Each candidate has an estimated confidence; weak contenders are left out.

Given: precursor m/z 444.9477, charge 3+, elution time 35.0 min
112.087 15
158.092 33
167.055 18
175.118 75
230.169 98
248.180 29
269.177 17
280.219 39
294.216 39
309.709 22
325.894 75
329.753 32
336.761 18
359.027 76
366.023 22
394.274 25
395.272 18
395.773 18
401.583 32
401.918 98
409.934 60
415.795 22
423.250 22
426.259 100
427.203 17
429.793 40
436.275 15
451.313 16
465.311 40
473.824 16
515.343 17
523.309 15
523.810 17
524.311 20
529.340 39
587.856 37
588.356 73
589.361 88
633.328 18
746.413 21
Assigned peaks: 175.12 y1; 633.33 y6; 746.41 y7; 294.22 b1(2+); 394.27 b3(2+); 429.79 b4(2+); 465.31 b5(2+); 529.34 b6(2+); 158.09 y1-NH3; 112.09 imm. R-NH3; 230.17 cleaved tag
Proposed peptide: [TMT6plex]-K[TMT6plex]ISAAQTR (confidence 99%)
PTMs: a TMT 6/10/11-plex tag on the N-terminus and a TMT 6/10/11-plex tag on K1
Chemical formula: C52[13C]8H107N15[15N]2O16
Monoisotopic mass: 1331.8291 Da
Precursor mass error: -5.8 ppm
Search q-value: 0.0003
Precursor neutral mass: 1331.821 Da
Order taken from the database: none

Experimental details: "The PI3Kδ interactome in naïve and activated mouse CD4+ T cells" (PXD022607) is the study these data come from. This sample is of Mus musculus origin. Experimental condition: material: CD4+ T cell blasts; extract: streptavidin affinity purification; mixed: p110δ-AviTag vs control pull-down, unstimulated vs TCR-stimulated. Digestion: trypsin. Instrument: Q Exactive Plus; fragmentation: HCD.